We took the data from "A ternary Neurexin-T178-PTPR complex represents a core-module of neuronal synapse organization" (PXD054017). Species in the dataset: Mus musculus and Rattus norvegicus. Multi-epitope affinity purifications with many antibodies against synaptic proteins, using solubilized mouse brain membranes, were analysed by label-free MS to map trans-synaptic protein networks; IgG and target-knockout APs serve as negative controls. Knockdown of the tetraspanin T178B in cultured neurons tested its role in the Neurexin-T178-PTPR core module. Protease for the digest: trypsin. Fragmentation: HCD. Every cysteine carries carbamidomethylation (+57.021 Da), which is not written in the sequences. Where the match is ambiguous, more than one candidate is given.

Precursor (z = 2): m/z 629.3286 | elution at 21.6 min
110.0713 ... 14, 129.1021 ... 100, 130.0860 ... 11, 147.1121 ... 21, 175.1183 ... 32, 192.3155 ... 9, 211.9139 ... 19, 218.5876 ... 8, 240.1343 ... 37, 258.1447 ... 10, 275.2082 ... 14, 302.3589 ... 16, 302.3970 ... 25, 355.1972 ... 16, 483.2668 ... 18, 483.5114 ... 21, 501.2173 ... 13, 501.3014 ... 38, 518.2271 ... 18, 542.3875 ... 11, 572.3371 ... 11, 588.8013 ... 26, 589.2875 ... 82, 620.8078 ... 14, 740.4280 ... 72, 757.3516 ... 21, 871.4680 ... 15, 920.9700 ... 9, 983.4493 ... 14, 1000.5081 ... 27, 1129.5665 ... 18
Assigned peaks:
mz,ion
147.1121,y1
275.2082,y2
501.3014,y4
572.3371,y5
740.4280,y7
871.4680,y8
1000.5081,y9
1129.5665,y10
258.1447,b2
518.2271,b4
757.3516,b7
983.4493,b9
129.1021,y1-H2O
130.0860,y1-NH3
240.1343,b2-H2O
620.8078,parent-NH3 2+
355.1972,PEK internal
What it could be: {"KEEMPAAPEKK": "very strong, 99%"}
Modified residues: none | Chemical formula: C54H92N14O18S | Precursor mass error: -0.7 ppm | Cleavages seen: 8 of 10 | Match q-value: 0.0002 | Protein match: Neurofilament heavy polypeptide (Nefh, P19246) | Residues: 1011-1021 | Organism: Mus musculus